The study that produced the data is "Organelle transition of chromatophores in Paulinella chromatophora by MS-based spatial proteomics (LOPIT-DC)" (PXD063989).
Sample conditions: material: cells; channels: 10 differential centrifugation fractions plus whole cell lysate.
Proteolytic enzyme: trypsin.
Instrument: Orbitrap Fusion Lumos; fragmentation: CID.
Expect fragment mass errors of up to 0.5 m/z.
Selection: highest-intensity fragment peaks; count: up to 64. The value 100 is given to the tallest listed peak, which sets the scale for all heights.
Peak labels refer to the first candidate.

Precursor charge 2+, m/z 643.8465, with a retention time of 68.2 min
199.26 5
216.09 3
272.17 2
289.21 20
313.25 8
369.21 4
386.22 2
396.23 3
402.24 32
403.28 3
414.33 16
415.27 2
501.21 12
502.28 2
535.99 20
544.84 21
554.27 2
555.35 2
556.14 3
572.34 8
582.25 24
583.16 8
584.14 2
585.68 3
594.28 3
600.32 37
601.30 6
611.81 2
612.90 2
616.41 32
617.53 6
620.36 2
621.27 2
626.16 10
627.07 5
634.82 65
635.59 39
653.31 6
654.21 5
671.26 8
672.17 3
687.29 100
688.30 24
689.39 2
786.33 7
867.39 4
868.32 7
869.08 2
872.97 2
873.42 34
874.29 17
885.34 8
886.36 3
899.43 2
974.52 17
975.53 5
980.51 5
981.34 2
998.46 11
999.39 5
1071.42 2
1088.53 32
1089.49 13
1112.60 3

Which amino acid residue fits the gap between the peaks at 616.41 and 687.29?
Gap of 70.88 observed, consistent with residue mass 71.04 for alanine (A).

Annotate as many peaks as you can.
ion	m/z
y(2) +NR	289.21
y(3) +L	402.24
y(4) +V	501.21
y(5) +D	616.41
y(6) +A	687.29
y(7) +W	873.42
y(8) +T	974.52
y(9) +N	1088.53
y(9) 2+	544.84
y(10) 2+ +V	594.28
b(2) +VV	199.26
b(3) +N	313.25
b(4) +T	414.33
b(5) +W	600.32
b(6) +A	671.26
b(7) +D	786.33
b(8) +V	885.34
b(9) +L	998.46
b(10) +N	1112.60
y(9)-NH3	1071.42
y(9)-H2O 2+	535.99
b(4)-H2O	396.23
b(5)-H2O	582.25
b(6)-H2O	653.31
b(8)-H2O	867.39
b(8)-NH3	868.32
b(9)-H2O	980.51
a(4)	386.22
a(5)	572.34
precursor-H2O 2+	634.82
y(3) isotope	403.28
b(4) isotope	415.27
y(4) isotope	502.28
b(5) isotope	601.30
y(5) isotope	617.53
b(6) isotope	672.17
y(6) isotope	688.30
y(7) isotope	874.29
b(8) isotope	886.36
y(8) isotope	975.53
b(9)-H2O isotope	981.34
b(9) isotope	999.39
y(9) isotope	1089.49

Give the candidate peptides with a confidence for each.
1. VVNTWADVLNR: 99%

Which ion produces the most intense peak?
The identity of the m/z 687.29 peak is y(6): the last 6 residues (ADVLNR), charge 1+.